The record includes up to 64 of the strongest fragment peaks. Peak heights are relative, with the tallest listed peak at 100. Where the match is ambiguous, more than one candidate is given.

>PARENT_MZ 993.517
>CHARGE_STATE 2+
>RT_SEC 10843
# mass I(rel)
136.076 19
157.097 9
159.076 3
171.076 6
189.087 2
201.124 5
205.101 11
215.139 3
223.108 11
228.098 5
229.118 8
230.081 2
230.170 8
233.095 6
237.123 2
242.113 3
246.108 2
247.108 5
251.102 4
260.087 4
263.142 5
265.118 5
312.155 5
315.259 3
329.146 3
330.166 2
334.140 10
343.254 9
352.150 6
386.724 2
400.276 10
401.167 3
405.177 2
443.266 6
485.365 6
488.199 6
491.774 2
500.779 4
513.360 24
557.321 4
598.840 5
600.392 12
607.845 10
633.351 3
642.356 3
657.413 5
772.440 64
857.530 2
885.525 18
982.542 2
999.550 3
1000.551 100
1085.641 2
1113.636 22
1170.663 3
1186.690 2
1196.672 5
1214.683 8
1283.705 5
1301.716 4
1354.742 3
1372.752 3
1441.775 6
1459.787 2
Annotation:
263.142  y2+
343.254  b1+
400.276  b2+
513.360  b3+
600.392  b4+
657.413  b5+
772.440  b6+
885.525  b7+
1000.551  b8+
1113.636  b9+
1214.683  b10+
1301.716  b11+
1372.752  b12+
1459.787  b13+
982.542  b8-H2O+
1196.672  b10-H2O+
1283.705  b11-H2O+
1354.742  b12-H2O+
1441.775  b13-H2O+
315.259  a1+
485.365  a3+
857.530  a7+
1085.641  a9+
1186.690  a10+
159.076  internal SA
171.076  internal TS-H2O
189.087  internal TS
201.124  internal IS
205.101  internal TM-CO
215.139  internal LT
223.108  internal SY-CO
228.098  internal SAS-H2O
229.118  internal DI
233.095  internal TM
237.123  internal YT-CO
246.108  internal SAS
247.108  internal YT-H2O
251.102  internal SY
260.087  internal SGD
265.118  internal YT
312.155  internal DLT-H2O
330.166  internal DLT
334.140  internal SYT-H2O
352.150  internal SYT
401.167  internal GDID
136.076  Y immonium
230.170  cleaved tag
Best candidate: [TMT6plex]-LGISGDIDLTSASYTMI (confidence 99%)
Mods: a TMT 6/10/11-plex tag on the N-terminus
Calculated monoisotopic mass: 1985.0230 Da
Bonds covered: 14 of 16
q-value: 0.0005
Taxon: Homo sapiens
Neutral mass: 1985.019 Da

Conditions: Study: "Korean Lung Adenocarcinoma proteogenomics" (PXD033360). Origin (species): Homo sapiens. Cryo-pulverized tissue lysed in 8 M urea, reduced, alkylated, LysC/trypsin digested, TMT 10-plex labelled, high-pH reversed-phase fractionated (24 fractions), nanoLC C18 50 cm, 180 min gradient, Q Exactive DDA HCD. The protein sample was treated with trypsin for digestion. Measured on Q Exactive (HCD).